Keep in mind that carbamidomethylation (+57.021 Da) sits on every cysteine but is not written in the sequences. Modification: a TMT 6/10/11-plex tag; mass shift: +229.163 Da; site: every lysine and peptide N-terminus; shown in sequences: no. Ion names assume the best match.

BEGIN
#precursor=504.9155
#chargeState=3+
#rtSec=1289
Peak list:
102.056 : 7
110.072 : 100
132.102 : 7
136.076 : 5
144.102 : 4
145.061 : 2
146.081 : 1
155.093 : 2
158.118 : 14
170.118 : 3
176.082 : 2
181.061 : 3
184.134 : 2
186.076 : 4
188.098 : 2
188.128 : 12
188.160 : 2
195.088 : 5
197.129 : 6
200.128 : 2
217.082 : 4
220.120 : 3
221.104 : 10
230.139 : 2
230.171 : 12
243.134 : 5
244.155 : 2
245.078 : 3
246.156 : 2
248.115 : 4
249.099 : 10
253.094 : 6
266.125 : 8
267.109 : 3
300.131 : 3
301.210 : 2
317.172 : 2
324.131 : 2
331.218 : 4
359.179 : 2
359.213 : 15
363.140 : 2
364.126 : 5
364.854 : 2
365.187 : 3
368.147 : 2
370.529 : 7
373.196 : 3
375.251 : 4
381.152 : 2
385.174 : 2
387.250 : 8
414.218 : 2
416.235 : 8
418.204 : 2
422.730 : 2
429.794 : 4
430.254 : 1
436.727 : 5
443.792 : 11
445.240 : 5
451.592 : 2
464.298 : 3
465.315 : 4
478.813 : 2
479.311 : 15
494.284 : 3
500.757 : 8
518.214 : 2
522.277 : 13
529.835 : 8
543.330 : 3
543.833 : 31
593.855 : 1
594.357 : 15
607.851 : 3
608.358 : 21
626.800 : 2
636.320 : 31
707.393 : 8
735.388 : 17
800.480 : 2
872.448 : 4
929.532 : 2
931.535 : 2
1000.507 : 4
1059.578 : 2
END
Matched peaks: y1 +L = 132.102 | b1 +E = 359.213 | b2 +Y = 522.277 | b3 +N = 636.320 | b4 +V = 735.388 | b5 +H = 872.448 | b5 2+ = 436.727 | b6 +Q = 1000.507 | b6 2+ = 500.757 | b8 2+ +HD = 626.800 | y2-H2O = 243.134 | y4-H2O 2+ = 248.115 | a1 = 331.218 | a2 = 494.284 | a4 = 707.393 | QHD internal = 381.152 | HQHD internal = 518.214 | imm(E) = 102.056 | imm(H) = 110.072 | imm(Y) = 136.076 | whole tag = 230.171
Interpretation: EYNVHQHDEL (secure, 99%)
PTMs: only the fixed ones
Chemical formula: C63[13C]4H98N17[15N]O22
Calculated mass: 1511.7208 Da
Precursor error: +2.6 ppm
Matched intensity: 45%
Observed mass: 1511.725 Da
Residues the ladder does not order: H7-D8

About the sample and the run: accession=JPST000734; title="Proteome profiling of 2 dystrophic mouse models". The sample material stems from Mus musculus. Digested with trypsin. The measurements used Q Exactive as the mass spectrometer and HCD for fragmentation.